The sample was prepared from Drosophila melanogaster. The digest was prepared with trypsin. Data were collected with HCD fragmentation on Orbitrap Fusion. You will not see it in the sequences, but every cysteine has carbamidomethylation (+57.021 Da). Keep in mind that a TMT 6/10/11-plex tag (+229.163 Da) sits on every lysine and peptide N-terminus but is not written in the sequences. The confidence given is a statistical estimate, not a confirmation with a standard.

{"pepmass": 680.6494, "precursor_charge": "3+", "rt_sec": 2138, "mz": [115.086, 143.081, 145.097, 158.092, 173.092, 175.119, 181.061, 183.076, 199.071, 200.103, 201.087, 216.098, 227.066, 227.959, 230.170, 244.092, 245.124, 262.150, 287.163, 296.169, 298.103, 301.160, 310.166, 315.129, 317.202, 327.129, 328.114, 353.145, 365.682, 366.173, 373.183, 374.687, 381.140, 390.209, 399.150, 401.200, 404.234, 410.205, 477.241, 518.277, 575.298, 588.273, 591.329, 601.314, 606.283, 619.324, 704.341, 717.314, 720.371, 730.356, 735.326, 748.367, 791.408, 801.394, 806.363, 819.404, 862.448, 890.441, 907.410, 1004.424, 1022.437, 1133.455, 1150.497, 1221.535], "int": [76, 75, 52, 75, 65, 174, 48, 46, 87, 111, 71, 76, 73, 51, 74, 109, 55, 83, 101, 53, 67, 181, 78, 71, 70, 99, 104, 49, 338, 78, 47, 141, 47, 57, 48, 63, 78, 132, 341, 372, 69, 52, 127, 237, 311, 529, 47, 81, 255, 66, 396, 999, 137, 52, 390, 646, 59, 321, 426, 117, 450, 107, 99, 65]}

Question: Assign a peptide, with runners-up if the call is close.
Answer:
* SSNTEAAQDTAEESQSR (prob. 0.99)

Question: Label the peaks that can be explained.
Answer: 175.12 is y1 | 262.15 is y2 | 390.21 is y3 | 477.24 is y4 | 606.28 is y5 | 735.33 is y6 | 806.36 is y7 | 907.41 is y8 | 1022.44 is y9 | 1150.50 is y10 | 1221.54 is y11 | 317.20 is b1 | 404.23 is b2 | 518.28 is b3 | 619.32 is b4 | 748.37 is b5 | 819.40 is b6 | 890.44 is b7 | 158.09 is y1-NH3 | 245.12 is y2-NH3 | 373.18 is y3-NH3 | 588.27 is y5-H2O | 717.31 is y6-H2O | 1004.42 is y9-H2O | 601.31 is b4-H2O | 730.36 is b5-H2O | 801.39 is b6-H2O | 591.33 is a4 | 720.37 is a5 | 791.41 is a6 | 862.45 is a7 | 115.09 is AA-CO internal | 143.08 is AA internal | 145.10 is TA-CO internal | 173.09 is TA internal | 183.08 is EA-H2O internal | 200.10 is AQ internal | 201.09 is EA internal | 216.10 is NT internal | 244.09 is QD internal | 315.13 is AQD internal | 230.17 is tag ion